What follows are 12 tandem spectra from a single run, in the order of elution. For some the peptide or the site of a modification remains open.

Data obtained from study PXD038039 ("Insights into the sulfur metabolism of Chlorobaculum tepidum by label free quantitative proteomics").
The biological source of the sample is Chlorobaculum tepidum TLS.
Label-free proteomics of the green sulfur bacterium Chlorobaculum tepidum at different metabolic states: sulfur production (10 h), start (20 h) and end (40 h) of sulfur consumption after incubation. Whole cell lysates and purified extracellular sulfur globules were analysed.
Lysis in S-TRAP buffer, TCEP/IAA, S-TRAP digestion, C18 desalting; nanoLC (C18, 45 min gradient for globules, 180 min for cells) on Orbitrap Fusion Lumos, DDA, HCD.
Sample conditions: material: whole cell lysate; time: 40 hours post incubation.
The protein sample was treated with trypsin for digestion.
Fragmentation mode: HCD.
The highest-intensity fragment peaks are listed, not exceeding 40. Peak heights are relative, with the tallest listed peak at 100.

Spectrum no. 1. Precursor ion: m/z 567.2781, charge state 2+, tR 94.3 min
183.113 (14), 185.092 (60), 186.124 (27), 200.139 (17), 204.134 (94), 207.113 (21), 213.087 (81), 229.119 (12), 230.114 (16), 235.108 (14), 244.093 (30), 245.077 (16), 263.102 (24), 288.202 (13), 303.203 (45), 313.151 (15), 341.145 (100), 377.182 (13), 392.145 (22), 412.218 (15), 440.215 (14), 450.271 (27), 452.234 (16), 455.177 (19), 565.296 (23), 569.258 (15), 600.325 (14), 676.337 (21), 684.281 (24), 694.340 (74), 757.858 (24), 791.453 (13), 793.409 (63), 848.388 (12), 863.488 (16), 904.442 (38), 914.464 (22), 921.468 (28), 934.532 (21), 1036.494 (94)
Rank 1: PDQVEDFVGK
Probability correct: 0.99
Formula: C50H76N12O18
Matched intensity: 79%
Backbone bonds with an ion: 8 of 9
Stretches of unproven order: G9-K10
Identified fragments: 341.145 b3; 1036.494 y9; 204.134 y2; 213.087 b2; 694.340 y6; 793.409 y7; 185.092 a2; 303.203 y3; 904.442 y8-NH3; 244.093 int(DQ); 921.468 y8; 450.271 y4; 186.124 y2-H2O; 263.102 int(DF); 684.281 b6; 565.296 y5; 392.145 int(EDF); 452.234 y8-H2O^2; 245.077 int(ED); 313.151 a3; 412.218 a4; 569.258 b5; 235.108 int(DF-CO); 440.215 b4; 229.119 int(VE)

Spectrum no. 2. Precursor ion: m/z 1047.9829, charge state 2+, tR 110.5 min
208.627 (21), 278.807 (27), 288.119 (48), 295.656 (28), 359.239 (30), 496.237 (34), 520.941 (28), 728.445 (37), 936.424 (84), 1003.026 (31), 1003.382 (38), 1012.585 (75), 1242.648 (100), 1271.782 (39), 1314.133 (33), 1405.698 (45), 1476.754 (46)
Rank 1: TEDGSEAYN(deam)DNGILQQAIR
Probability correct: 0.80
Runners-up: none of these 0.20
Identified fragments: 1242.648 y11; 1012.585 y9; 288.119 int(SEA); 1476.754 y13; 1405.698 y12; 728.445 y6; 359.239 y3

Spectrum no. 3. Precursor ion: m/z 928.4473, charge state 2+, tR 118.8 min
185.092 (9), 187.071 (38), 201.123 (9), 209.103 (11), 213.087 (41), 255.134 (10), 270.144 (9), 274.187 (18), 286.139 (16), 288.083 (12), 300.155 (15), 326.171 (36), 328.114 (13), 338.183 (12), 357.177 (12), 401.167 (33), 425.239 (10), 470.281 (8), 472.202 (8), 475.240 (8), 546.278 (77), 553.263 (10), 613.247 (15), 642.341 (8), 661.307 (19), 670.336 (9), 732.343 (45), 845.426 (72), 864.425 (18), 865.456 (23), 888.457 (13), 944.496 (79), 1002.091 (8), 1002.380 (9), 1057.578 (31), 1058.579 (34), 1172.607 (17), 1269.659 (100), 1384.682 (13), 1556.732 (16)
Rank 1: DALGDDPDIVIADAHYR
Probability correct: 0.99
Formula: C80H122N22O29
Matched intensity: 82%
Backbone bonds with an ion: 14 of 16
Stretches of unproven order: D1-A2, Y16-R17
Identified fragments: 1269.659 y11; 944.496 y8; 546.278 y4; 845.426 y7; 732.343 y6; 213.087 int(DP); 187.071 b2; 326.171 int(PDI); 1058.579 y9+i; 401.167 int(LGDD); 1057.578 y9; 661.307 y5; 1172.607 y10; 1556.732 y14; 286.139 int(LGD); 300.155 b3; 328.114 int(DDP); 1384.682 y12; 357.177 b4; 288.083 int(GDD); 338.183 y2; 209.103 int(AH); 425.239 int(PDIV); 185.092 int(DP-CO); 472.202 b5; 475.240 y3

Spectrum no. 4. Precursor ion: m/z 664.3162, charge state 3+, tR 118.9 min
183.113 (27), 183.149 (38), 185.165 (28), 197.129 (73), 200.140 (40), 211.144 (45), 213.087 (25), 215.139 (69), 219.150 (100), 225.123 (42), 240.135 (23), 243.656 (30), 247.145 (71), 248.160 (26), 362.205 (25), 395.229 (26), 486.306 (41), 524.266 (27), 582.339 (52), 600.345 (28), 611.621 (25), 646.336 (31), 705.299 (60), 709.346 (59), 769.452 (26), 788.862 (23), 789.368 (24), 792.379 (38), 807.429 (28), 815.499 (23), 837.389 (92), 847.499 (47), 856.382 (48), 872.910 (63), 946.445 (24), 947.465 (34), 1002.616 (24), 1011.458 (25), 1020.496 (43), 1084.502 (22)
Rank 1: VFAPAETSDQNAITEFTK with a sodium ion in place of a proton (+21.982 Da); the site is not settled
Probability correct: 0.40
Runners-up: none of these 0.60
Identified fragments: 219.150 a2; 837.389 y15^2; 247.145 b2; 872.910 y16^2; 524.266 y4; 395.229 y3; 248.160 y2; 789.368 y14^2+i; 946.445 y17^2; 240.135 int(APA); 788.862 y14^2

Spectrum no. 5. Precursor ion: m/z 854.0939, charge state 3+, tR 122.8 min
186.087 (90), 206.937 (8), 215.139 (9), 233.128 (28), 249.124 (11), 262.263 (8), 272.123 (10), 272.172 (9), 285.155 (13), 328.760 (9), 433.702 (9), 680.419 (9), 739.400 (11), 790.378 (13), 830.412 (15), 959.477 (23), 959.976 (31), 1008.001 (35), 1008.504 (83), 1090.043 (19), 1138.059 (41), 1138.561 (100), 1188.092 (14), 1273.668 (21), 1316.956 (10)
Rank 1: GQVPYPPVTREDNLYFEEIHR as its M+1 isotope
Probability correct: 0.90
Formula: C116H171N31O35
Matched intensity: 69%
Backbone bonds with an ion: 5 of 20
Stretches of unproven order: G1-Q2, P4-Y5, P7-Y15, F16-R21
Identified fragments: 1138.561 y18^2+i; 186.087 b2; 1008.504 y16^2+i; 1138.059 y18^2; 1008.001 y16^2; 959.976 y15^2+i; 959.477 y15^2; 830.412 y6; 285.155 b3

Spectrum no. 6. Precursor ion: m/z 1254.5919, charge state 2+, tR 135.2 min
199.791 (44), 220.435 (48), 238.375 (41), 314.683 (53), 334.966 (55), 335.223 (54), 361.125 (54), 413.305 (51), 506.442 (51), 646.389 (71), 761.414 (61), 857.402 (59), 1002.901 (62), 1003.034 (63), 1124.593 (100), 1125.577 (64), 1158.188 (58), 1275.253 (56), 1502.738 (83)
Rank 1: VTEDSADTSVNTYYSIDSIASIR as its M+1 isotope
Probability correct: 0.60
Runners-up: none of these 0.40
Identified fragments: 1124.593 y10; 1502.738 y13; 646.389 y6; 761.414 y7

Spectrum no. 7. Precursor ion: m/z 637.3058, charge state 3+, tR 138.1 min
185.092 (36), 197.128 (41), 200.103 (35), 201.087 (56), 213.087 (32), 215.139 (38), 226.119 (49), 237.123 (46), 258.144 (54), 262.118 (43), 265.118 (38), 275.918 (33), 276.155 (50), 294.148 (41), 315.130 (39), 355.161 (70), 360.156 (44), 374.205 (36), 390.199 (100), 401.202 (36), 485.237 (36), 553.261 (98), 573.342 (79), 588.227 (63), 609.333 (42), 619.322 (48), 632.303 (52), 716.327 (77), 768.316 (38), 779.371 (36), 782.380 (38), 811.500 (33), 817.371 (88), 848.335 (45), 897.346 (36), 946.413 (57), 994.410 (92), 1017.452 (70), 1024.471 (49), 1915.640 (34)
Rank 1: VADAQFFLAETYYNEK as its M+1 isotope
Probability correct: 0.99
Formula: C89H125N19O28
Matched intensity: 37%
Backbone bonds with an ion: 10 of 15
Stretches of unproven order: V1-Q5, E15-K16
Identified fragments: 390.199 y3; 553.261 y4; 817.371 y6; 716.327 y5; 1017.452 y8; 946.413 y7; 258.144 a3; 632.303 b6; 276.155 y2; 315.130 int(DAQ); 485.237 b5; 779.371 b7

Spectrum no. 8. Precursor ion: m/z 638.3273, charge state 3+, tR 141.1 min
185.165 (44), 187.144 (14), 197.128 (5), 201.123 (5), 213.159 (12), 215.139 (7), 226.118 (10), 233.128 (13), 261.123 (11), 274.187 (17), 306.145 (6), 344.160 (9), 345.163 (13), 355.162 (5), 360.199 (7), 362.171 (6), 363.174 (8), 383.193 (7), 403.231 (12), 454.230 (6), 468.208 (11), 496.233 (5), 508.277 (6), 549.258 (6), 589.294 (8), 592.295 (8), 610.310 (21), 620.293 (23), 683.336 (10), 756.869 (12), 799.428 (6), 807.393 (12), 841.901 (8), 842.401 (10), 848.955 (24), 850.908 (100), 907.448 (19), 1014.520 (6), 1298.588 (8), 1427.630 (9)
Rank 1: VISTFSLEPNTLADEVR with a sodium ion in place of a proton (+21.982 Da); the site is not settled
Probability correct: 0.90
Identified fragments: 850.908 y15^2; 185.165 a2; 907.448 y16^2; 274.187 y2; 187.144 int(TL-CO); 403.231 y3; 213.159 b2; 756.869 y13^2; 807.393 y14^2; 683.336 y12^2; 842.401 y15-NH3^2; 344.160 int(LE(na)P-H2O); 589.294 y5; 841.901 y15-H2O^2; 215.139 int(TL); 362.171 int(LE(na)P); 1014.520 y9; 197.128 int(TL-H2O); 201.123 int(IS)

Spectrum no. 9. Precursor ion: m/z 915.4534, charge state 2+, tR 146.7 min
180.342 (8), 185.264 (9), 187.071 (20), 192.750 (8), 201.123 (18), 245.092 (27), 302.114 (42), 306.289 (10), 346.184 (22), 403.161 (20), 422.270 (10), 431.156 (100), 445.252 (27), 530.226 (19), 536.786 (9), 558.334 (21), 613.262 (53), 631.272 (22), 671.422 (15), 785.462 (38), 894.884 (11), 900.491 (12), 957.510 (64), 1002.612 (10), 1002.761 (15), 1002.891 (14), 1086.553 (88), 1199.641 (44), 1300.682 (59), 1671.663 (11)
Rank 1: FN(-nh3)GEVTIEGDNLIVNGR
Probability correct: 0.75
Runners-up: none of these 0.25
Identified fragments: 431.156 b4; 1086.553 y10; 957.510 y9; 1300.682 y12; 613.262 b6-H2O; 1199.641 y11; 302.114 b3; 785.462 y7; 245.092 b2; 445.252 y4; 631.272 b6; 346.184 y3; 558.334 y5; 403.161 a4; 187.071 int(GE); 530.226 b5; 201.123 int(VT); 671.422 y6; 900.491 y8

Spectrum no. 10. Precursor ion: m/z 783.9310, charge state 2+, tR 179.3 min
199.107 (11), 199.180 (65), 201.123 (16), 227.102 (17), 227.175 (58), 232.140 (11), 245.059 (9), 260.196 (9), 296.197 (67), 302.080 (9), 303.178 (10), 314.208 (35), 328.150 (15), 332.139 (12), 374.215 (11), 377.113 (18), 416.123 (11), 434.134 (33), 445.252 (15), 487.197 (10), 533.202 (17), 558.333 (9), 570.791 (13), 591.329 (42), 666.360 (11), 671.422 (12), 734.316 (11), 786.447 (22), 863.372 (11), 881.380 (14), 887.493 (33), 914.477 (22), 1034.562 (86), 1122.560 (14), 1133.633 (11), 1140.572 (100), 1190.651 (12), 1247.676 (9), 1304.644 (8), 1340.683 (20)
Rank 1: LLSLPETFGW(ox)FIK
Probability correct: 0.70
Runners-up: none of these 0.30
Identified fragments: 1140.572 y9; 296.197 b3-H2O; 199.180 a2; 227.175 b2; 591.329 y4-H2O; 314.208 b3; 914.477 y7; 1340.683 y11; 227.102 int(PE); 201.123 int(LS); 328.150 int(PET); 1122.560 y9-H2O; 570.791 y9^2; 199.107 int(PE-CO); 734.316 int(PETFGW(ox)); 666.360 y5; 260.196 y2

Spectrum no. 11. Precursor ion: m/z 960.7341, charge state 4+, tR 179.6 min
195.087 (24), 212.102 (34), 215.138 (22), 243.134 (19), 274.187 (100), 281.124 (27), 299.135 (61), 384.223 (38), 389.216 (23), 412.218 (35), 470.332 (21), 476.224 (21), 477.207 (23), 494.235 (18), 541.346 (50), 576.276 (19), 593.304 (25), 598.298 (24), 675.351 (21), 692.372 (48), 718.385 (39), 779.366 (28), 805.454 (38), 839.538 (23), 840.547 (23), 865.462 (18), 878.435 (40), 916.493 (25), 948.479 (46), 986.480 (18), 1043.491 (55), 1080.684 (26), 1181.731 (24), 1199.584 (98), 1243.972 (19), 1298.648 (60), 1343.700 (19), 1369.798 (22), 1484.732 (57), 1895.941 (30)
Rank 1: QHEVVVISPNSYYQWIPSNIWVGVGHMTIDDVR as its M+1 isotope
Probability correct: 0.85
Runners-up: none of these 0.15
Formula: C175H260N46O50S
Matched intensity: 68%
Backbone bonds with an ion: 12 of 32
Stretches of unproven order: Q1-V4, S8-I16, P17-I20, G23-V24, H26-D30, V32-R33
Identified fragments: 274.187 y2; 1199.584 y11; 299.135 int(SPN); 1298.648 y12; 1484.732 y13; 1043.491 y9; 692.372 b6; 948.479 y17^2; 805.454 b7; 412.218 int(ISPN); 212.102 int(PN); 1895.941 y17; 281.124 int(SPN-H2O); 593.304 b5; 195.087 int(GH); 598.298 int(PSNIW); 477.207 b4-NH3; 389.216 y3; 215.138 int(TI); 476.224 b4-H2O; 675.351 b6-NH3; 576.276 b5-NH3; 494.235 b4; 986.480 y8

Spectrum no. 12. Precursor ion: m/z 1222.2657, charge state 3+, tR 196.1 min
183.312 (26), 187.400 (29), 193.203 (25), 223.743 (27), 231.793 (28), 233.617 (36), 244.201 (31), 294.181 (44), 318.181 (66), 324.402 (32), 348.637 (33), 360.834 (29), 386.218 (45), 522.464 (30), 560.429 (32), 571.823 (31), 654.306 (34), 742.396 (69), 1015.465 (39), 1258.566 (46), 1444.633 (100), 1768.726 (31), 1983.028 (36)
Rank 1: FGLMPPVPLNAEELNAVAAWVWDQNTGGNWGPGR as its M+1 isotope
Probability correct: 0.55
Runners-up: none of these 0.45
Identified fragments: 1444.633 y13; 742.396 b7; 318.181 b3; 1258.566 y12; 386.218 y4; 294.181 int(PPV); 1015.465 y10; 654.306 int(PLNAEE)